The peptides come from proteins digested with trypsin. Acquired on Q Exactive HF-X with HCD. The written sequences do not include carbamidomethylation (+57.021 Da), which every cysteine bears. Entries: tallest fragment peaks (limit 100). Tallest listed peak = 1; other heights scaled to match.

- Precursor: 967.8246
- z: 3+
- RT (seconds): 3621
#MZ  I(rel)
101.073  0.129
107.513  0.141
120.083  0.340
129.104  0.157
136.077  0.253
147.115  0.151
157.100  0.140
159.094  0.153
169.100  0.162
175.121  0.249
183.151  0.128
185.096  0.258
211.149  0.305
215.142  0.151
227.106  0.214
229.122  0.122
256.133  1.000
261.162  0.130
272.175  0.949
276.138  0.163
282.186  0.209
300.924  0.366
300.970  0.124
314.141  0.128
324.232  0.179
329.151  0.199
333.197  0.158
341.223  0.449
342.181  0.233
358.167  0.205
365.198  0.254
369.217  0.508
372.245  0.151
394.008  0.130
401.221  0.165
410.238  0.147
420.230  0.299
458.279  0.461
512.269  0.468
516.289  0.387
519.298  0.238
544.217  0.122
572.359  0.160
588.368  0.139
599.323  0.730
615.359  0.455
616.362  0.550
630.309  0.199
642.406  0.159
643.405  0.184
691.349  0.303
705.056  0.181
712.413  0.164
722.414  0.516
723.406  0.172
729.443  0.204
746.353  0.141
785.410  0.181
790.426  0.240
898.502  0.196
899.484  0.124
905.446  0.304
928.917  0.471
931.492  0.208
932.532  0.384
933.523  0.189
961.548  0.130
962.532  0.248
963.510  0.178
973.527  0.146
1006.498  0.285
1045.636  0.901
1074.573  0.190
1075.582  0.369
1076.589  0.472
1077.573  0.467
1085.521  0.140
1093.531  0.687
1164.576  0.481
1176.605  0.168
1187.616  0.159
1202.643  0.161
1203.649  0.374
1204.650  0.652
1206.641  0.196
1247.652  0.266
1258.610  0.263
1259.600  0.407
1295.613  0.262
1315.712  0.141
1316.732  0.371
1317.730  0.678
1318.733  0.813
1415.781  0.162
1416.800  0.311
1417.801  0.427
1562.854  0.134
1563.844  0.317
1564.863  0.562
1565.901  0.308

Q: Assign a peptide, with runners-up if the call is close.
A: INHFPIPLLPESTM(+15.99)MASTDVGDVSWK [95%]

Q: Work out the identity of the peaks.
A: 1045.64 [b9], 1093.53 [y10], 722.41 [b6], 1164.58 [y11], 928.92 [y17 2+], 512.27 [b4], 120.08 [immonium F], 905.45 [y8], 691.35 [y6], 420.23 [y3], 1006.50 [y9], 1295.61 [y12], 365.20 [b3], 790.43 [y7], 519.30 [y4], 324.23 [internal IPL], 333.20 [y2], 129.10 [y1-H2O], 159.09 [immonium W], 147.12 [y1], 410.24 [b7 2+], 314.14 [internal PES]
Apparently also in the isolation window: IDELM(+15.99)AAVDSYIPTPER (2+), giving 175.12 [y1], 229.12 [b2], 358.17 [b3], 401.22 [y3], 599.32 [y5], 712.41 [y6], 1176.61 [y10], 1247.65 [y11]